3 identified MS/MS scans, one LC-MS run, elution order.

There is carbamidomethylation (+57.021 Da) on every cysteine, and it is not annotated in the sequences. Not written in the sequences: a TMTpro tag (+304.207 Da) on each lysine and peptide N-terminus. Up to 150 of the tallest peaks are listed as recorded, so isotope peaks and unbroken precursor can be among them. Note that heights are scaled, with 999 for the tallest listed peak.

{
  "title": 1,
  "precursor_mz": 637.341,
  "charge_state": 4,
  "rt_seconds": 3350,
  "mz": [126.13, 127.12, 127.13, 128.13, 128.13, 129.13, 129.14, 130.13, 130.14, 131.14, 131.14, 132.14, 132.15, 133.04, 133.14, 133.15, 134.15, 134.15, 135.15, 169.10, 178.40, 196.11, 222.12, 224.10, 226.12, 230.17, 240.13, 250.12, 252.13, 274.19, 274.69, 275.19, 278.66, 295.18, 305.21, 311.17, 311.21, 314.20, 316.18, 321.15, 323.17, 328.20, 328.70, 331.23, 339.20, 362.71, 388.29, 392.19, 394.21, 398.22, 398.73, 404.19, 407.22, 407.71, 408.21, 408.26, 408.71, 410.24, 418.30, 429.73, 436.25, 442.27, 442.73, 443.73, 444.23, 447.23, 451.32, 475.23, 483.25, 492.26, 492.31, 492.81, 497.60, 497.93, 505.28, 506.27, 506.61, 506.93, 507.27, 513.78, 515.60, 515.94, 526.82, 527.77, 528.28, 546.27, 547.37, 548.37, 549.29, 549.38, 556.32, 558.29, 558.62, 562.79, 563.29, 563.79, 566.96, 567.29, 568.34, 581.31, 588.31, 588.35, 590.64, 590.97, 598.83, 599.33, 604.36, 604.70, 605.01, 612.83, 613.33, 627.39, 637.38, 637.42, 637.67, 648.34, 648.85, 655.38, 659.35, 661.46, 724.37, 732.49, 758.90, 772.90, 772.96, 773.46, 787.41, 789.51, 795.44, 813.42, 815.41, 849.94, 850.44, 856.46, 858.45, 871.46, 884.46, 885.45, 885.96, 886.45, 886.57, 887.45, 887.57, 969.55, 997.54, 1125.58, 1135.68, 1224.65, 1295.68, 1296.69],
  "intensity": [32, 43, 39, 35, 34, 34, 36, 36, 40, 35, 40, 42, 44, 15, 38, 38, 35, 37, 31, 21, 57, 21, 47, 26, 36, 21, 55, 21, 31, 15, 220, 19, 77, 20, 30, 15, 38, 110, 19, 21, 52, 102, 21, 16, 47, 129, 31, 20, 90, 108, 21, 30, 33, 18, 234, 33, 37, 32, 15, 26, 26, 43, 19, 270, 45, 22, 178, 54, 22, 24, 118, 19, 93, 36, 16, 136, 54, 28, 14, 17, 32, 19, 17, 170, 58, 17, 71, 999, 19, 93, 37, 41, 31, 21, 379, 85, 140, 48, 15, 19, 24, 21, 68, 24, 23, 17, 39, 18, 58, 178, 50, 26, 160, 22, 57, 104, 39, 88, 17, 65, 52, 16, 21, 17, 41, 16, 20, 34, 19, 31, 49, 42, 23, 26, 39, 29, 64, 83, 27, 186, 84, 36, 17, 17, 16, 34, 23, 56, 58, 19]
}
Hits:
  HGGVCAPAAVATS(+79.97)PPGAIPK, near certain
Elemental formula: C97[13C]14H183N26[15N]4O33PS; Matched intensity: 64%; Protein's organism: Homo sapiens; Residues the ladder does not order: T12-S13
Interpreted peaks:
126.13	tag reporter
127.12	tag reporter
127.13	tag reporter
128.13	tag reporter
128.13	tag reporter
129.13	tag reporter
129.14	tag reporter
130.13	tag reporter
130.14	tag reporter
131.14	tag reporter
131.14	tag reporter
132.14	tag reporter
132.15	tag reporter
133.04	C(cam) immonium
133.14	tag reporter
133.15	tag reporter
134.15	tag reporter
134.15	tag reporter
135.15	tag reporter
169.10	int AP
226.12	int PGA
240.13	int APA
252.13	int PPG
274.69	y2++
275.19	y2++ 13C
278.66	b3++
305.21	whole tag
311.17	int APAA
323.17	int PPGA
328.20	b4++
328.70	b4++ 13C
331.23	y3++
339.20	int PAAV
408.21	b5++
408.71	b5++ 13C
410.24	int PAAVA
436.25	int PPGAI
442.27	b1
443.73	b6++
444.23	b6++ 13C
451.32	y1
483.25	b7-H2O++
492.26	b7++
492.31	y7++
492.81	y7++ 13C
526.82	y8-H3PO4++
527.77	b8++
528.28	b8++ 13C
548.37	y2
549.38	y2 13C
556.32	b3
563.29	b9++
563.79	b9++ 13C
612.83	b10++
613.33	b10++ 13C
627.39	a4
648.34	b11++
648.85	b11++ 13C
655.38	b4
661.46	y3
732.49	y4
789.51	y5
815.41	b5
858.45	a6
886.45	b6
886.57	y6
887.45	b6 13C
887.57	y6 13C
1125.58	b9
1224.65	b10
1295.68	b11
1296.69	b11 13C

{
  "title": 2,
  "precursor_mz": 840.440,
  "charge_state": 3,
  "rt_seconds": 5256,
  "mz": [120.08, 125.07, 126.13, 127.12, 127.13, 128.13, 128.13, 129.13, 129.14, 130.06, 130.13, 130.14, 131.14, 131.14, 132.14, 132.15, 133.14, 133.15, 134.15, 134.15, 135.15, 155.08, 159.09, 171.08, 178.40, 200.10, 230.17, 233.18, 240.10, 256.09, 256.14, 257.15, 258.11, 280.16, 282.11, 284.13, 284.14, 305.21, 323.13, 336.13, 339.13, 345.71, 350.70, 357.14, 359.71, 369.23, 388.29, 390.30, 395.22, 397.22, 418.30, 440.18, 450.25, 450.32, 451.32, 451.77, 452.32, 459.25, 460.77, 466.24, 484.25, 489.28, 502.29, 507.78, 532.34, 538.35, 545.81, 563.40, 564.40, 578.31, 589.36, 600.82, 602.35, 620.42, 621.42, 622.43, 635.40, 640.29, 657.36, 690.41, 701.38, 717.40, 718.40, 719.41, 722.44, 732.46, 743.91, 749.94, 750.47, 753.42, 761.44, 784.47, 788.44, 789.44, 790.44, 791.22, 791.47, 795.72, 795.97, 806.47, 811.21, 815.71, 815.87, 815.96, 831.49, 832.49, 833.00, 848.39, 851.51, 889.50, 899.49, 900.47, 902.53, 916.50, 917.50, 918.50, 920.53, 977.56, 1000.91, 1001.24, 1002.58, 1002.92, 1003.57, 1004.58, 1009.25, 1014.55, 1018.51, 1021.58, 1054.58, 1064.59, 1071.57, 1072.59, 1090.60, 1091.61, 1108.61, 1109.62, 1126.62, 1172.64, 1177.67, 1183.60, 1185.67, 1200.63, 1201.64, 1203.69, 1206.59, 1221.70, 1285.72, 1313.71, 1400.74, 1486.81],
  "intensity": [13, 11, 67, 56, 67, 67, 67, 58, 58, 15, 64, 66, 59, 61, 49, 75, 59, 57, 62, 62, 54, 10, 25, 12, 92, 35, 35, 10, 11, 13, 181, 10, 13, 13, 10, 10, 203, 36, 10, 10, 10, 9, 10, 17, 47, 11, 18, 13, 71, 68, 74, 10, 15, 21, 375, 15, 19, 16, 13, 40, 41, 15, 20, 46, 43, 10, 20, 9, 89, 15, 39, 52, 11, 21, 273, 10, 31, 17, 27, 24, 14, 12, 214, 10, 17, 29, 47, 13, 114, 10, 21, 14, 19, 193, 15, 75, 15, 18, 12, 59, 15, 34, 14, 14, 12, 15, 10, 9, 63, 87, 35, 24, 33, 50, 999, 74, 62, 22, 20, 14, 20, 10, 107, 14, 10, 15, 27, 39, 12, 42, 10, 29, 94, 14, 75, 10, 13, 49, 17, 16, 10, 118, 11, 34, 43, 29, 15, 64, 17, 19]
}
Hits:
  INGEAQPWLSTS(+79.97)TEGLK, very likely
Elemental formula: C96[13C]14H178N23[15N]4O37P; Matched intensity: 73%; Protein's organism: Homo sapiens; Residues the ladder does not order: none
Interpreted peaks:
126.13	tag reporter
127.12	tag reporter
127.13	tag reporter
128.13	tag reporter
128.13	tag reporter
129.13	tag reporter
129.14	tag reporter
130.13	tag reporter
130.14	tag reporter
131.14	tag reporter
131.14	tag reporter
132.14	tag reporter
132.15	tag reporter
133.14	tag reporter
133.15	tag reporter
134.15	tag reporter
134.15	tag reporter
135.15	tag reporter
159.09	W immonium
200.10	int AQ
240.10	int GEA-H2O
256.14	int PW-CO
257.15	int PW-CO 13C
258.11	int GEA
284.14	int PW
305.21	whole tag
390.30	a1
397.22	int PWL
418.30	b1
451.32	y1
452.32	y1 13C
460.77	y6-H3PO4++
484.25	int PWLS
532.34	b2
564.40	y2
589.36	b3
621.42	y3
622.43	y3 13C
690.41	a4
701.38	b4-NH3
718.40	b4
719.41	b4 13C
732.46	y4-H2O
750.47	y4
761.44	a5
789.44	b5
790.44	b5 13C
851.51	y5
889.50	a6
899.49	b6-H2O
900.47	b6-NH3
917.50	b6
918.50	b6 13C
920.53	y6-H3PO4
1014.55	b7
1018.51	y6
1021.58	y7-H3PO4
1108.61	y8-H3PO4
1109.62	y8-H3PO4 13C
1172.64	a8
1183.60	b8-NH3
1200.63	b8
1201.64	b8 13C
1206.59	y8
1221.70	y9-H3PO4
1285.72	a9
1313.71	b9
1400.74	b10

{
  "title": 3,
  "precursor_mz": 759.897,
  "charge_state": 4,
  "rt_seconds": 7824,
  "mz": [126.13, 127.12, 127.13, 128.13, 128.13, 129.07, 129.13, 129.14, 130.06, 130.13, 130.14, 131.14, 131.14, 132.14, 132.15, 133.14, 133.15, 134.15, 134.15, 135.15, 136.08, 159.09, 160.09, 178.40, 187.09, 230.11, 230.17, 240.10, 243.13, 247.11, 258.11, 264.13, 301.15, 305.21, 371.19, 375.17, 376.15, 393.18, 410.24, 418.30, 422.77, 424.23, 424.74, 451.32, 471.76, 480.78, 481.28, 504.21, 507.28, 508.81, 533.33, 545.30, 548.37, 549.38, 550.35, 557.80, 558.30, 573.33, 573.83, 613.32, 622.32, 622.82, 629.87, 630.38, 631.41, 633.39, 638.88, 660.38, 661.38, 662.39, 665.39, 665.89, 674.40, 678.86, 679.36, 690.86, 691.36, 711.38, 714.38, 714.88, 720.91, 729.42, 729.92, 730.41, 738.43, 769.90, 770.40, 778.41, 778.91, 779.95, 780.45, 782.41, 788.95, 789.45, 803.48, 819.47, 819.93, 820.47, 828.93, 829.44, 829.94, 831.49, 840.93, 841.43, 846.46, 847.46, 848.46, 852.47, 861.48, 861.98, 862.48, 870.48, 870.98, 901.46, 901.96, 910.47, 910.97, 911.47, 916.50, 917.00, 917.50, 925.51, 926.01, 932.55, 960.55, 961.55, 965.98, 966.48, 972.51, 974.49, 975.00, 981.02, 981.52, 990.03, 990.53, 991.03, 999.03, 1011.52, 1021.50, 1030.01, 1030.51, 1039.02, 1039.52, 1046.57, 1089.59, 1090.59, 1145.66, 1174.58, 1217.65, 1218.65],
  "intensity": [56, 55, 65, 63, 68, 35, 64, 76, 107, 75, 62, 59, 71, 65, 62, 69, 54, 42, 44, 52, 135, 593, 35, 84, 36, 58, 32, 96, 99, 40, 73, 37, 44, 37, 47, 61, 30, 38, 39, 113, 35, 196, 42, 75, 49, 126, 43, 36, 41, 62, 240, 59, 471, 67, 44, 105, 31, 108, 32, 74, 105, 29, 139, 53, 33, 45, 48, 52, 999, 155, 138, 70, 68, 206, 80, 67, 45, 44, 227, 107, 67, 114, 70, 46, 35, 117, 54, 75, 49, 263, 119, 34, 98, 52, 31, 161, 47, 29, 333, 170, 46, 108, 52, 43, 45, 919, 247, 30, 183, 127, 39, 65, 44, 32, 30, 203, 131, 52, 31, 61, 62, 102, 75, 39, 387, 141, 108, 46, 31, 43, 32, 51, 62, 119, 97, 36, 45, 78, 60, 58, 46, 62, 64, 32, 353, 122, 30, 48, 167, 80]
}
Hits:
  IDQWLEQYTQAIETAGRT(+79.97)PK, near certain
Elemental formula: C120[13C]14H213N30[15N]4O43P; Matched intensity: 83%; Protein's organism: Homo sapiens; Residues the ladder does not order: G16-T18
Interpreted peaks:
126.13	tag reporter
127.12	tag reporter
127.13	tag reporter
128.13	tag reporter
128.13	tag reporter
129.07	int AG
129.13	tag reporter
129.14	tag reporter
130.13	tag reporter
130.14	tag reporter
131.14	tag reporter
131.14	tag reporter
132.14	tag reporter
132.15	tag reporter
133.14	tag reporter
133.15	tag reporter
134.15	tag reporter
134.15	tag reporter
135.15	tag reporter
136.08	Y immonium
159.09	W immonium
160.09	W immonium 13C
230.11	int TQ
240.10	int EQ-H2O
243.13	int LE
258.11	int EQ
301.15	int TQA
305.21	whole tag
371.19	int LEQ
375.17	int QYT-H2O
393.18	int QYT
418.30	b1
422.77	y5-H3PO4++
451.32	y1
471.76	y5++
507.28	y6++
508.81	y7-H3PO4++
533.33	b2
548.37	y2
549.38	y2 13C
557.80	y7++
558.30	y7++ 13C
573.33	y8-H3PO4++
573.83	y8-H3PO4++ 13C
613.32	y8-H2O++
622.32	y8++
622.82	y8++ 13C
629.87	y9-H3PO4++
630.38	y9-H3PO4++ 13C
631.41	y3-H3PO4
633.39	a3
661.38	b3
662.39	b3 13C
665.39	y10-H3PO4++
665.89	y10-H3PO4++ 13C
678.86	y9++
679.36	y9++ 13C
711.38	y3-H2O
714.38	y10++
714.88	y10++ 13C
729.42	y11-H3PO4++
729.92	y11-H3PO4++ 13C
769.90	y11-NH3++
770.40	y11-NH3++ 13C
778.41	y11++
778.91	y11++ 13C
779.95	y12-H3PO4++
780.45	y12-H3PO4++ 13C
819.47	a4
819.93	y12-H2O++
820.47	a4 13C
828.93	y12++
829.44	y12++ 13C
829.94	y12++ 13C2
847.46	b4
848.46	b4 13C
861.48	y13-H3PO4++
861.98	y13-H3PO4++ 13C
862.48	y13-H3PO4++ 13C2
901.46	y13-H2O++
901.96	y13-H2O++ 13C
910.47	y13++
910.97	y13++ 13C
911.47	y13++ 13C2
925.51	y14-H3PO4++
926.01	y14-H3PO4++ 13C
932.55	a5
960.55	b5
961.55	b5 13C
965.98	y14-NH3++
966.48	y14-NH3++ 13C
974.49	y14++
975.00	y14++ 13C
990.03	y15-H3PO4++
990.53	y15-H3PO4++ 13C
991.03	y15-H3PO4++ 13C2
1030.01	y15-H2O++
1030.51	y15-H2O++ 13C
1039.02	y15++
1039.52	y15++ 13C
1046.57	y16-H3PO4++
1089.59	b6
1090.59	b6 13C
1145.66	y8-H3PO4
1217.65	b7
1218.65	b7 13C

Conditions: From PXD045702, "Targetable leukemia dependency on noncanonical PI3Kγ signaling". The material is from Homo sapiens. The study examines the dependency of acute leukemia cells on noncanonical PI3Kγ signaling, including PAK1 as a substrate, and the effects of the PI3Kγ inhibitor eganelisib. These runs are two injections of one TMTpro-18plex multiplexed phosphopeptide-enriched sample, so the conditions are mixed within each run. Proteins were subjected to digestion with trypsin. The instrument was Orbitrap Fusion Lumos, and the fragmentation method was HCD.